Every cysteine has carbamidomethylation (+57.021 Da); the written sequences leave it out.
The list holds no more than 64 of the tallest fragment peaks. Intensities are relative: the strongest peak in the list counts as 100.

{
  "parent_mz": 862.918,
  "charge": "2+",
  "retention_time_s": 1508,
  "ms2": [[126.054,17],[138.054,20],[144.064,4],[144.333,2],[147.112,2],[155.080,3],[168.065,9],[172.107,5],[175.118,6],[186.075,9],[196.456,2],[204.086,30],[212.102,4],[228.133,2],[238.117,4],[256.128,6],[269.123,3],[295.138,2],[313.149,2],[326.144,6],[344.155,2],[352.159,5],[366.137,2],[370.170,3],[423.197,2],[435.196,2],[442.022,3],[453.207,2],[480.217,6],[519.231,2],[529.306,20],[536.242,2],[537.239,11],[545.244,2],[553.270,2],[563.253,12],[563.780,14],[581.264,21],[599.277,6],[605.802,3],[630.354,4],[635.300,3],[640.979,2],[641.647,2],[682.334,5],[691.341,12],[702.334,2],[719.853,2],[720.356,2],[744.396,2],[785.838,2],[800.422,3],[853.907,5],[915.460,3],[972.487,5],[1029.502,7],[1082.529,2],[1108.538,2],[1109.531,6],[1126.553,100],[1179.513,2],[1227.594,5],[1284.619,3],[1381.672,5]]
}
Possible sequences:
  AGTGGPGTPGGGNNTPGTVR | 99%
Chemical formula: C69H113N25O27 | Monoisotopic mass: 1723.8238 Da | Intensity explained: 62% | Bonds covered: 12 of 19 | Species: Sparus aurata | Observed mass: 1723.821 Da | Residues the ladder does not order: A1-G4, G12-N13, P16-V19
Fragment assignments: 175.118 -> y1, 529.306 -> y5, 630.354 -> y6, 744.396 -> y7, 915.460 -> y9, 972.487 -> y10, 1029.502 -> y11, 1126.553 -> y12, 563.780 -> y12^2+, 1227.594 -> y13, 1284.619 -> y14, 1381.672 -> y15, 691.341 -> y15^2+, 719.853 -> y16^2+, 344.155 -> b5, 599.277 -> b8, 1108.538 -> y12-H2O, 1109.531 -> y12-NH3, 682.334 -> y15-H2O^2+, 212.102 -> b3-H2O, 269.123 -> b4-H2O, 326.144 -> b5-H2O, 423.197 -> b6-H2O, 480.217 -> b7-H2O, 581.264 -> b8-H2O, 853.907 -> parent-H2O^2+, 155.080 -> internal-GP, 238.117 -> internal-PGT-H2O, 256.128 -> internal-PGT, 295.138 -> internal-NTP-H2O, 313.149 -> internal-NTP, 370.170 -> internal-NTPG, 720.356 -> y16^2+ 13C

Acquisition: The sample is from Sparus aurata. Sample details: material: skin mucus; treatment: hypoxia. The enzyme used for digestion was trypsin. For these measurements the instrument was Q Exactive.